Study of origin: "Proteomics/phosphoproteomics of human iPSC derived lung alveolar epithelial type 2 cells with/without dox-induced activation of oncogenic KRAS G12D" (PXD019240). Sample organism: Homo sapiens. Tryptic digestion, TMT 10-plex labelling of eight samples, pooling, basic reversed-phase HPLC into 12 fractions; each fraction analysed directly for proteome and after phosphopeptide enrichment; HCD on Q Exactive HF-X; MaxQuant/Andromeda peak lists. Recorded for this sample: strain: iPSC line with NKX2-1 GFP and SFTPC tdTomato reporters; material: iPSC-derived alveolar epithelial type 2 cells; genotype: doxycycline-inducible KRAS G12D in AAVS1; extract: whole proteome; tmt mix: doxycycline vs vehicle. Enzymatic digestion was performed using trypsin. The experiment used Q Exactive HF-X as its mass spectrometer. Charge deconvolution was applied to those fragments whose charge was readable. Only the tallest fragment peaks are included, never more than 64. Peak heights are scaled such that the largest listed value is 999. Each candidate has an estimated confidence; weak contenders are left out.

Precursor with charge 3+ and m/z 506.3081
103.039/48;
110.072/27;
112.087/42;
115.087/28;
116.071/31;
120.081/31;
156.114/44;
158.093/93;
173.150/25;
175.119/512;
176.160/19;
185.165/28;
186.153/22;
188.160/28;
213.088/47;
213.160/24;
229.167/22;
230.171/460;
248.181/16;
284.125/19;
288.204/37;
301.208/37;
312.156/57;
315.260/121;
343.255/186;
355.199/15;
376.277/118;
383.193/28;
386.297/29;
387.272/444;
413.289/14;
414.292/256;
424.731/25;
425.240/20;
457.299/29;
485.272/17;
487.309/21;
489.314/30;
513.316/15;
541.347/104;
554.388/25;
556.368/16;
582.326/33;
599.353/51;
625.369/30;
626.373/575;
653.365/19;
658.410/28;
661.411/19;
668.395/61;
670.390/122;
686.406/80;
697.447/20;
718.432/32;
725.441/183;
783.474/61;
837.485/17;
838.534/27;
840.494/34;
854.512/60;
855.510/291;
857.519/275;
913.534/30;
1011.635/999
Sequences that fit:
- [TMT6plex]-ALQGSLGGVEK[TMT6plex], probability 0.90
Mods: a TMT 6/10/11-plex tag on the N-terminus and a TMT 6/10/11-plex tag on K11
Elemental formula: C61[13C]8H119N15[15N]2O20
Calculated mass: 1515.9026 Da
Mass error: -0.1 ppm
Share of listed intensity explained: 19%
Bond coverage: 7 of 10
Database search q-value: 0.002
From protein: E3 ubiquitin-protein ligase BRE1B (RNF40, O75150)
Protein positions: 837-847
Precursor neutral mass: 1515.902 Da
Residues whose order the peaks leave open: Q3-S5, V9-E10
Assigned peaks: 230.17 whole tag; 414.29 b2; 376.28 y1; 686.41 b5; 668.40 b5-H2O; 301.21 b1; 718.43 y5; 913.53 b8; 386.30 a2; 658.41 a5; 487.31 y2-H2O; 661.41 y4